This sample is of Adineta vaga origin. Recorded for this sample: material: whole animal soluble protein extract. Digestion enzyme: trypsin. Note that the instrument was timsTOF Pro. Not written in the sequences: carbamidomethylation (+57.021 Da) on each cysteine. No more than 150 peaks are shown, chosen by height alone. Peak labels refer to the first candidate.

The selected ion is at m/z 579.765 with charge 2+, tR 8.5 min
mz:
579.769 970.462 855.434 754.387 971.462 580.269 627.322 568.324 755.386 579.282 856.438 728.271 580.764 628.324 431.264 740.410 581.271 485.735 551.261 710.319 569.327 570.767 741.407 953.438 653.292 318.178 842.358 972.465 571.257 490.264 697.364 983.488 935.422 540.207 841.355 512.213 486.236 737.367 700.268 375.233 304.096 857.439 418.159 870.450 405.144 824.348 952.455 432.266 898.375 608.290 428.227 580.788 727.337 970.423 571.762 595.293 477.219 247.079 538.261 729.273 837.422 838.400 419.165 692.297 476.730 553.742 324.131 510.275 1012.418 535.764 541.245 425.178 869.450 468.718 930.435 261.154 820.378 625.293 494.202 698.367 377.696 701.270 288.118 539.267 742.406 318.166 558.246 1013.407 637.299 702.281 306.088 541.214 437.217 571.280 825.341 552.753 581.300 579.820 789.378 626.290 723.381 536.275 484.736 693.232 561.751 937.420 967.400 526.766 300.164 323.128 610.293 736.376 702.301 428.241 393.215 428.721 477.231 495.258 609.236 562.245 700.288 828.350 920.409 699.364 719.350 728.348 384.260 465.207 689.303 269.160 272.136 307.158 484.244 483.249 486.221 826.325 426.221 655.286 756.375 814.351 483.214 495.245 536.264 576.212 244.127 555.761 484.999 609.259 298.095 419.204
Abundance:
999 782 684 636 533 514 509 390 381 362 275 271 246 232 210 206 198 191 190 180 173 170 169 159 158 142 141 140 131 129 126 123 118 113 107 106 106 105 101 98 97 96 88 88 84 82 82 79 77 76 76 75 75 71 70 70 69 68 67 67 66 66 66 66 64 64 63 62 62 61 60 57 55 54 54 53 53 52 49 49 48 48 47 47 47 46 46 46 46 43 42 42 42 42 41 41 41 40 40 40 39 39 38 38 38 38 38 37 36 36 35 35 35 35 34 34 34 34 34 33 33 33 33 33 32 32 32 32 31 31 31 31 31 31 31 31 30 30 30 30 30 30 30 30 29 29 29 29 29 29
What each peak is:
261.15	y2 +NK
318.18	y3 +G
431.26	y4 +L
568.32	y5 +H
697.36	y6 +E
754.39	y7 +G
377.70	y7^2+
855.43	y8 +T
428.23	y8^2+
970.46	y9 +D
485.74	y9^2+
551.26	y10^2+ +M
304.10	b3 +GMD
405.14	b4 +T
728.27	b7 +GEH
841.36	b8 +L
898.38	b9 +G
1012.42	b10 +N
244.13	y2-NH3
736.38	y7-H2O
737.37	y7-NH3
837.42	y8-H2O
838.40	y8-NH3
952.46	y9-H2O
953.44	y9-NH3
476.73	y9-H2O^2+
477.22	y9-NH3^2+
570.77	prec-H2O^2+
571.26	prec-NH3^2+
579.77	prec^2+
288.12	int(TGE)
324.13	int(GEH)
425.18	int(TGEH)
437.22	int(GEHL)
432.27	y4 iso1
477.23	y9-H2O^2+ iso1
486.24	y9^2+ iso1
569.33	y5 iso1
571.76	prec-NH3^2+ iso1
580.27	prec^2+ iso1
698.37	y6 iso1
729.27	b7 iso1
755.39	y7 iso1
856.44	y8 iso1
857.44	y8 iso2
971.46	y9 iso1
972.47	y9 iso2
Best hit: GMDTGEHLGNK
P(correct): 99%
Also possible: nothing close
Chemical formula: C46H75N15O18S | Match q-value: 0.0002 | Measured neutral mass: 1157.515 Da